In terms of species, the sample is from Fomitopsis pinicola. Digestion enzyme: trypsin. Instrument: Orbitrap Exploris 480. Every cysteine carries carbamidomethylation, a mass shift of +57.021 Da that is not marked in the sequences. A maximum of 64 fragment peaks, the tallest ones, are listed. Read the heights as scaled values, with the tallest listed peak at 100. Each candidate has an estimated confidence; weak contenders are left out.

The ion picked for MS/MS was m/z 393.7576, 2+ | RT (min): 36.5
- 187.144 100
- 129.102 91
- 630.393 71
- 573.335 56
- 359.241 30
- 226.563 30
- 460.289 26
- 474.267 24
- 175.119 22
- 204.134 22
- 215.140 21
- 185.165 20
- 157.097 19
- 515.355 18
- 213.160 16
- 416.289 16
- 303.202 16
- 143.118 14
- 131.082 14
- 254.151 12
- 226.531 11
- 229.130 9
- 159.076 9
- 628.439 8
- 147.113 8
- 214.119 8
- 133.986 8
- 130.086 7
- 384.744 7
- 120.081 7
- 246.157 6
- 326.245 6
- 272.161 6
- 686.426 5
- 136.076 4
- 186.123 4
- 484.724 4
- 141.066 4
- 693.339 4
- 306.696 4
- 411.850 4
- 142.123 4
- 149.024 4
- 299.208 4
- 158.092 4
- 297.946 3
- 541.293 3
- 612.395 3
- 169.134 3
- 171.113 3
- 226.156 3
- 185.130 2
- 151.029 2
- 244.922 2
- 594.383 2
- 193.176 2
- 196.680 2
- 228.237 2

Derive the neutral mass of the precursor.
The value is 785.501 Da, the product of (m/z − 1.00728) and 2.

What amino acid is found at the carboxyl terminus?
Lysine [K].

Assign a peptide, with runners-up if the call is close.
GTLVLVGK, 85%; alternatively GTLVIVGK, 15%

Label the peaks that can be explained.
129.102 y1-H2O, 130.086 y1-NH3, 131.082 a2, 141.066 b2-H2O, 147.113 y1, 159.076 b2, 186.123 y2-H2O, 204.134 y2, 254.151 b3-H2O, 272.161 b3, 303.202 y3, 416.289 y4, 515.355 y5, 628.439 y6